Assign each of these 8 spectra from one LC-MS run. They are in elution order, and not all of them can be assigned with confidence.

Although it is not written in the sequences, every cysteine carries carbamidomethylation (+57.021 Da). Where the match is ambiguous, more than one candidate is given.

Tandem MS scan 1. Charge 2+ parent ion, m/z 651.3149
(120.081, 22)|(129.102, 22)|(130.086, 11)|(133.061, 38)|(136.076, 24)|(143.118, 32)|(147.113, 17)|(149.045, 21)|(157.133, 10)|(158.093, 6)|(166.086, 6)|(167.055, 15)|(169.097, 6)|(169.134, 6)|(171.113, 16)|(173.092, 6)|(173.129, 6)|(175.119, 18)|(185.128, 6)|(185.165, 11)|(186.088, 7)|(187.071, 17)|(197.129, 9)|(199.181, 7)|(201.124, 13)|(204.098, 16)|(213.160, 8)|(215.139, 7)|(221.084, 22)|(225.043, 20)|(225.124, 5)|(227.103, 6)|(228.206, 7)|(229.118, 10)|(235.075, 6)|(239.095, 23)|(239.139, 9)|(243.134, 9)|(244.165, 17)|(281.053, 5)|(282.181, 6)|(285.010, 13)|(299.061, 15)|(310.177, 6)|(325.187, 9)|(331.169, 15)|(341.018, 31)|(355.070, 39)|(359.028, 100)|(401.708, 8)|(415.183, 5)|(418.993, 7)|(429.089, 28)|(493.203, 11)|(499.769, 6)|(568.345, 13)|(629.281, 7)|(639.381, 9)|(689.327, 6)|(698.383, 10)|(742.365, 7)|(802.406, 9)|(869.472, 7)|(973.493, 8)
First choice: LADDVDLEQVAN (90%)
Identified fragments: 133.061 is y1, 157.133 is a2, 185.128 is b2, 186.088 is y2-H2O, 187.071 is y2-NH3, 204.098 is y2, 415.183 is b4, 629.281 is b6, 742.365 is b7

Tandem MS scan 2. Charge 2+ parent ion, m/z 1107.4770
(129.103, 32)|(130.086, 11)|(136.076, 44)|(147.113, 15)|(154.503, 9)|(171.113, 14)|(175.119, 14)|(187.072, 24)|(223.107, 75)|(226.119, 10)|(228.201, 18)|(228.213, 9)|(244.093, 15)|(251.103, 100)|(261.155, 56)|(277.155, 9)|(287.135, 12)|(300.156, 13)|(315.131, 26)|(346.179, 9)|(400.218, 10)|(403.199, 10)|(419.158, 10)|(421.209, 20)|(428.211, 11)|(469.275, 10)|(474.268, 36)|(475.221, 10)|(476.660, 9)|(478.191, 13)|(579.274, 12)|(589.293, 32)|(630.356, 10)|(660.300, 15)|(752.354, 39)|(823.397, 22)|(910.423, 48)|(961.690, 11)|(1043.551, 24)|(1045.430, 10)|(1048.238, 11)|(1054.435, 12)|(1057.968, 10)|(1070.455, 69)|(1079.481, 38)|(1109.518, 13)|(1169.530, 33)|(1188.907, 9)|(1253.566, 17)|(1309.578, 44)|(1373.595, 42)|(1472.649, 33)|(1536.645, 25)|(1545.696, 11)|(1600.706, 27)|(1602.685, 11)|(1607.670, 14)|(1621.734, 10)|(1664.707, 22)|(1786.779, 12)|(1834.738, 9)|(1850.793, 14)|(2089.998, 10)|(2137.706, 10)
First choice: SYIGEGAYGM[+15.9949]VCSAYDNVNK (99%)
Identified fragments: 129.103 is y1-H2O, 130.086 is y1-NH3, 136.076 is imm(Y), 147.113 is y1, 171.113 is internal-IG, 187.072 is internal-GE, 223.107 is a2, 244.093 is internal-GEG, 251.103 is b2, 261.155 is y2, 277.155 is internal-YI, 300.156 is internal-IGE, 315.131 is internal-GEGA, 346.179 is b3-H2O, 403.199 is b4-H2O, 421.209 is b4, 474.268 is y4, 589.293 is y5, 660.300 is b7-H2O, 752.354 is y6, 823.397 is y7, 910.423 is y8, 1045.430 is b10, 1070.455 is y9, 1169.530 is y10, 1309.578 is y12-CH4SO, 1373.595 is y12, 1472.649 is y13-CH4SO, 1536.645 is y13, 1600.706 is y15-CH4SO, 1607.670 is y14, 1664.707 is y15, 1786.779 is y17-CH4SO

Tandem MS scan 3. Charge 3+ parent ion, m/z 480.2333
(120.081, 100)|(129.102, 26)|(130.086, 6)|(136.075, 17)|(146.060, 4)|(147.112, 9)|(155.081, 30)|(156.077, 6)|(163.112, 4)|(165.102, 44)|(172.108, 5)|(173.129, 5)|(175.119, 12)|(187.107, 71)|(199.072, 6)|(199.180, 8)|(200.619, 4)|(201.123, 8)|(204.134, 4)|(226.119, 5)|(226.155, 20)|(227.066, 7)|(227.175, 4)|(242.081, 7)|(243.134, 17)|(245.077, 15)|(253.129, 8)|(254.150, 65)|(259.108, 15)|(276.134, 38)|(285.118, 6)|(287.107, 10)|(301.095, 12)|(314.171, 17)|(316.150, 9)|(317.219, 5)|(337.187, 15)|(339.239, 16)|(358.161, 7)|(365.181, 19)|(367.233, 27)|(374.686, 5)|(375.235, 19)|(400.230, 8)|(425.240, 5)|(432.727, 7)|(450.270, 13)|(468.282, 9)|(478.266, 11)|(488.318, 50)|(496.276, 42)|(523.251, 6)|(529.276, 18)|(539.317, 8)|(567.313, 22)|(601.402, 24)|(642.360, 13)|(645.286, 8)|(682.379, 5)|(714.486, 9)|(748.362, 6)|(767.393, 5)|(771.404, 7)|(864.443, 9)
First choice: LSDFIDPQEGW[+3.9949]K (75%)
Identified fragments: 120.081 is imm(F), 129.102 is y1-H2O, 130.086 is y1-NH3, 147.112 is y1, 173.129 is a2, 201.123 is b2, 316.150 is b3, 337.187 is y2, 374.686 is y6++, 523.251 is y4, 748.362 is y6

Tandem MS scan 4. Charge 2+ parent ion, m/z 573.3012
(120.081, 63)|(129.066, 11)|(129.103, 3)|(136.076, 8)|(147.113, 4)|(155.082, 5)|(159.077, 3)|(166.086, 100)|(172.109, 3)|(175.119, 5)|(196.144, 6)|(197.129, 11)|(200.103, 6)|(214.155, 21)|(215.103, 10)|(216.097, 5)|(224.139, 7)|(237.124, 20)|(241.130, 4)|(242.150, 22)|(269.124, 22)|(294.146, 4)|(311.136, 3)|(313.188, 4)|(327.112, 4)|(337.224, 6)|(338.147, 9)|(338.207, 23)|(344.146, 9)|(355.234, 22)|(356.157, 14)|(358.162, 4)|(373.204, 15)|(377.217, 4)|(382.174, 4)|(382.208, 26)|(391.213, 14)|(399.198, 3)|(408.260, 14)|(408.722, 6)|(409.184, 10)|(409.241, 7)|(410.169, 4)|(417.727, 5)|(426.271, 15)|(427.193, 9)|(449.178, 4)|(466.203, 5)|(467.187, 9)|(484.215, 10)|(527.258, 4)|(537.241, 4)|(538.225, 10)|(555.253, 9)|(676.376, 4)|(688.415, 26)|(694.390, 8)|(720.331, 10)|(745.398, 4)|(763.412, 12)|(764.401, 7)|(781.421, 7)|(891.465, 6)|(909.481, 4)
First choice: QLLAPGNSAGAF (99%)
Identified fragments: 120.081 is imm(F), 129.066 is internal-AG, 155.082 is internal-PG, 159.077 is internal-SA, 166.086 is y1, 200.103 is internal-AGA, 214.155 is a2, 216.097 is internal-SAG, 224.139 is b2-H2O, 237.124 is y2, 242.150 is b2, 269.124 is internal-PGN, 294.146 is y3, 337.224 is b3-H2O, 338.207 is b3-NH3, 355.234 is b3, 356.157 is internal-PGNS, 408.260 is b4-H2O, 409.241 is b4-NH3, 426.271 is b4, 427.193 is internal-PGNSA, 484.215 is internal-PGNSAG, 676.376 is b7-H2O, 694.390 is b7, 720.331 is y8, 763.412 is b8-H2O, 764.401 is b8-NH3, 781.421 is b8, 891.465 is b10-H2O, 909.481 is b10

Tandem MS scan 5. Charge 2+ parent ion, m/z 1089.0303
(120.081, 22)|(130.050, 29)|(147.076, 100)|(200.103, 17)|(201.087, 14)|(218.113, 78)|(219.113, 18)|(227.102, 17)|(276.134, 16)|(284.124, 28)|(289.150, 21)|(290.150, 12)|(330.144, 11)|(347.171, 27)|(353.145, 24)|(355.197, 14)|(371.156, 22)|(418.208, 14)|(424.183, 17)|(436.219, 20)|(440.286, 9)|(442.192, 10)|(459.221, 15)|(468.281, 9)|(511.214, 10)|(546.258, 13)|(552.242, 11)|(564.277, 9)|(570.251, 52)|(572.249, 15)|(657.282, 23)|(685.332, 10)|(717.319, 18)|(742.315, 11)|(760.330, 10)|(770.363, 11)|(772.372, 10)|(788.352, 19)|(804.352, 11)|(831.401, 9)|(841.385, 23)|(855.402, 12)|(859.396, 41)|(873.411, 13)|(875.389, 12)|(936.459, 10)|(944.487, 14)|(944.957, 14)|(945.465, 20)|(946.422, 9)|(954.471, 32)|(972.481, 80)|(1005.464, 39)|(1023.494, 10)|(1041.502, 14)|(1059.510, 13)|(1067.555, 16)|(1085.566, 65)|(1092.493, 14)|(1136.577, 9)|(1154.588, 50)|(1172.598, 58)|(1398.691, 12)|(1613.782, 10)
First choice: LPSGLGCSTVLSPEGSAQFAAQ (99%)
Identified fragments: 120.081 is imm(F), 130.050 is y1-NH3, 147.076 is y1, 200.103 is y2-H2O, 201.087 is y2-NH3, 218.113 is y2, 219.113 is internal-FA, 227.102 is internal-PE, 276.134 is internal-QF, 284.124 is internal-PEG, 289.150 is y3, 290.150 is internal-FAA, 347.171 is internal-AQF, 355.197 is b4, 371.156 is internal-SPEG, 418.208 is y4-H2O, 436.219 is y4, 440.286 is a5, 442.192 is internal-PEGSA, 468.281 is b5, 564.277 is y5, 570.251 is internal-PEGSAQ, 572.249 is internal-PSGLGC, 685.332 is b7, 772.372 is b8, 855.402 is b9-H2O, 873.411 is b9, 944.487 is a10, 954.471 is b10-H2O, 972.481 is b10, 1005.464 is y10, 1067.555 is b11-H2O, 1085.566 is b11, 1092.493 is y11, 1154.588 is b12-H2O, 1172.598 is b12, 1398.691 is b14, 1613.782 is b17

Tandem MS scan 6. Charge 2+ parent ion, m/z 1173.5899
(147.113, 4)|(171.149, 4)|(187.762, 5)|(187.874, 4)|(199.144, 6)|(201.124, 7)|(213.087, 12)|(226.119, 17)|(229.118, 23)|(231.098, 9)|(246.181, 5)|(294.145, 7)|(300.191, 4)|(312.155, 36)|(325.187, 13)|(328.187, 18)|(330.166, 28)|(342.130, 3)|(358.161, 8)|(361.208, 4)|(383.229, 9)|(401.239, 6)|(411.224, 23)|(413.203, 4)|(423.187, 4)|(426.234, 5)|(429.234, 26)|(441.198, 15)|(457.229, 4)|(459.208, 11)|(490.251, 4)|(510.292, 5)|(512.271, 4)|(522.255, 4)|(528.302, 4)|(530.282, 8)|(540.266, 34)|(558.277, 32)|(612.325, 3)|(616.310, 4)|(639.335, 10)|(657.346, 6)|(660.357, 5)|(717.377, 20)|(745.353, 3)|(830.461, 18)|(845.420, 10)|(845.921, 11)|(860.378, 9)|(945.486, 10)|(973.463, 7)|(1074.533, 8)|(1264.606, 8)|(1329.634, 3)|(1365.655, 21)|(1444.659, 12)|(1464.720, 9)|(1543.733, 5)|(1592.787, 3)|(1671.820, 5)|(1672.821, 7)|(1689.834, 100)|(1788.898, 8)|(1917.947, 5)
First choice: ETVVEVPQVTW[+3.9949]EDIGGLEDVK (90%)
Identified fragments: 147.113 is y1, 171.149 is internal-VV-CO, 199.144 is internal-VV, 201.124 is internal-TV, 213.087 is b2-H2O, 226.119 is internal-PQ, 229.118 is internal-VE, 231.098 is b2, 246.181 is y2, 300.191 is internal-TVV, 312.155 is b3-H2O, 325.187 is internal-VPQ, 328.187 is internal-VVE, 330.166 is b3, 358.161 is internal-EDI, 361.208 is y3, 401.239 is a4, 411.224 is b4-H2O, 426.234 is internal-PQVT, 429.234 is b4, 457.229 is internal-LEDV, 490.251 is y4, 530.282 is a5, 540.266 is b5-H2O, 558.277 is b5, 616.310 is internal-PQVTW[+3.9949], 639.335 is b6-H2O, 657.346 is b6, 660.357 is y6, 717.377 is y7, 745.353 is internal-PQVTW[+3.9949]E, 830.461 is y8, 845.420 is y15++, 845.921 is y15++ isotope, 945.486 is y9, 1074.533 is y10, 1264.606 is y11, 1365.655 is y12, 1464.720 is y13, 1592.787 is y14, 1671.820 is y15-H2O, 1672.821 is y15-NH3, 1689.834 is y15, 1788.898 is y16, 1917.947 is y17

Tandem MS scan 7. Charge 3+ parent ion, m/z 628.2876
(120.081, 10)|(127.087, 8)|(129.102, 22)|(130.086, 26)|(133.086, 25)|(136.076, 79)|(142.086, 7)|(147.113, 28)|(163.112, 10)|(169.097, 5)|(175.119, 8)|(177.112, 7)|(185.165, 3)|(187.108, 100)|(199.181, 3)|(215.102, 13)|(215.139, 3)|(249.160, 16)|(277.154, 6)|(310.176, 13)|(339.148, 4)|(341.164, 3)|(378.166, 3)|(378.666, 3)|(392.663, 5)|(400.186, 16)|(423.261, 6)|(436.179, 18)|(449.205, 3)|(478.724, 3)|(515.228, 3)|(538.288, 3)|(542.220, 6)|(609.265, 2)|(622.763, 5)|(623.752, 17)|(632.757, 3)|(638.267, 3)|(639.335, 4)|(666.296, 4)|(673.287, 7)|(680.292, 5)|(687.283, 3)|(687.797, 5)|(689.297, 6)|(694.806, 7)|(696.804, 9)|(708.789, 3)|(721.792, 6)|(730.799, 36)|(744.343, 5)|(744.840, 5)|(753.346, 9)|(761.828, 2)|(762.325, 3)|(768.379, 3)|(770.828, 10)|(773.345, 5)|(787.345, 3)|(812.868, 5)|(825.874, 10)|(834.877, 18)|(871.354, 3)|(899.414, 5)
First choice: DVYIVQDLMETDLYK with a calcium ion in place of two protons (+37.947 Da); the site is not settled (90%)
Identified fragments: 129.102 is y1-H2O, 130.086 is y1-NH3, 136.076 is imm(Y), 147.113 is y1, 187.108 is a2, 215.102 is b2, 249.160 is internal-YI-CO, 277.154 is internal-YI, 310.176 is y2, 378.166 is b3, 423.261 is y3, 538.288 is y4, 638.267 is y10-H2O++, 639.335 is y5, 687.797 is y11-H2O++, 696.804 is y11++, 744.343 is y12-H2O++, 744.840 is y12-NH3++, 753.346 is y12++, 768.379 is y6, 825.874 is y13-H2O++, 834.877 is y13++, 871.354 is b7, 899.414 is y7

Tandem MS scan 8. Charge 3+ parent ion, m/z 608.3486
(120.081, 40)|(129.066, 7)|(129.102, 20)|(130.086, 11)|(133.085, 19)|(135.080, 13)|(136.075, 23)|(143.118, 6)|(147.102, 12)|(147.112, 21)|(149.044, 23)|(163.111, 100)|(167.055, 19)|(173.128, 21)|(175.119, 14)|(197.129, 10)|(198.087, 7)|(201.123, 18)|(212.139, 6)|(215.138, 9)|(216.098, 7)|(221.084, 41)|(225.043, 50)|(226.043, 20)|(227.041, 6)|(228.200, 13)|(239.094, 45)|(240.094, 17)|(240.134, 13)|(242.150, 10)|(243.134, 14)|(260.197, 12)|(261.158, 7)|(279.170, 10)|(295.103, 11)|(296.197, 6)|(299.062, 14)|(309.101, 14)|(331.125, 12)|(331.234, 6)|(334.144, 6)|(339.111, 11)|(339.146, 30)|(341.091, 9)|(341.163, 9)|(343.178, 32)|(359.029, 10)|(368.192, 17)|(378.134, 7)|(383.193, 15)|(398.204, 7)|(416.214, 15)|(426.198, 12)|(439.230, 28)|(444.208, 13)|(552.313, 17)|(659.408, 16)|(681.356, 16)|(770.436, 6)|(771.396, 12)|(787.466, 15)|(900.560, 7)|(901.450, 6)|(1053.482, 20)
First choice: [+26.0157]-NVQALEIELQSQLALK (90%)
Identified fragments: 129.102 is y1-H2O, 130.086 is y1-NH3, 147.112 is y1, 212.139 is a2, 240.134 is b2, 260.197 is y2, 331.234 is y3, 368.192 is b3, 439.230 is b4, 552.313 is b5, 659.408 is y6, 681.356 is b6, 770.436 is y7-NH3, 787.466 is y7

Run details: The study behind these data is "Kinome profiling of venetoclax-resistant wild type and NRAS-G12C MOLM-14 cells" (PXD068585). Species: Homo sapiens. The study asks how acute myeloid leukemia cells become resistant to venetoclax and gilteritinib, with RAS pathway stimulation as the suspected cause. Kinome profiling by multiplexed kinase inhibitor bead enrichment compared MOLM-14 cells with wild type or G12C-mutant NRAS, either treatment-naive or venetoclax resistant. Sample conditions: strain: MOLM-14; material: cells; genotype: NRAS G12C; extract: multiplexed kinase inhibitor bead enrichment. The proteins were cleaved with trypsin. The fragmentation method was HCD, and the measurements were made on Q Exactive HF.